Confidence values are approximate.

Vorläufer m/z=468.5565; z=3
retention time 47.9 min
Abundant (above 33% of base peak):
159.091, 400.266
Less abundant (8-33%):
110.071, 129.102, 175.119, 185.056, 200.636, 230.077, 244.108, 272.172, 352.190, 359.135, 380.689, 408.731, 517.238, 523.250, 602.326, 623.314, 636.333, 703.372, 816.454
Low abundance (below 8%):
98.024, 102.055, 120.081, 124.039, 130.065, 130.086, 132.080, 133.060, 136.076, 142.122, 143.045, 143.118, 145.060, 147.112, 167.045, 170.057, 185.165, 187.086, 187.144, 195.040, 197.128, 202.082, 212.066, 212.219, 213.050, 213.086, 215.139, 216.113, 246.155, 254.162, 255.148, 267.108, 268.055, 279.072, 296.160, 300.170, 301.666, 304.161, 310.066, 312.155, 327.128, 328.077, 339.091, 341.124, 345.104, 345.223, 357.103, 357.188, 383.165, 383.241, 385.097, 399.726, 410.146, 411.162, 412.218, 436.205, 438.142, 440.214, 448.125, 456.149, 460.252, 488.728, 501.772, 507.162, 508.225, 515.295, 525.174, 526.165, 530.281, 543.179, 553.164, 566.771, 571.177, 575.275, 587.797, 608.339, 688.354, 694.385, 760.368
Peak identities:
  175.119 y1+
  246.155 y2+
  345.223 y3+
  460.252 y4+
  623.314 y5+
  760.368 y6+
  380.689 y6++
  488.728 y8++
  517.238 y9++
  566.771 y10++
  436.205 y7-H2O++
  102.055 E immonium
  110.071 H immonium
  136.076 Y immonium
Candidates, best first:
* [Carbamyl]-N[Deamidated]IVGSEHYDVAR 99%
Modifications: carbamylation on the N-terminus and deamidation on N1 | Molecular formula: C59H90N18O22 | Explained intensity: 16% | From protein: ATP synthase F(1) complex subunit beta, mitochondrial (ATP5F1B, P06576)
Probably co-isolated: DNDGWLTSDPRK (3+, m/z 468.56): y1+ 147.112, b2+ 230.077, b3+ 345.104, y3+ 400.266, y4+ 515.295, y5+ 602.326, y6+ 703.372, y7+ 816.454

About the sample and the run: The analysed material came from Homo sapiens. Fragmentation: HCD.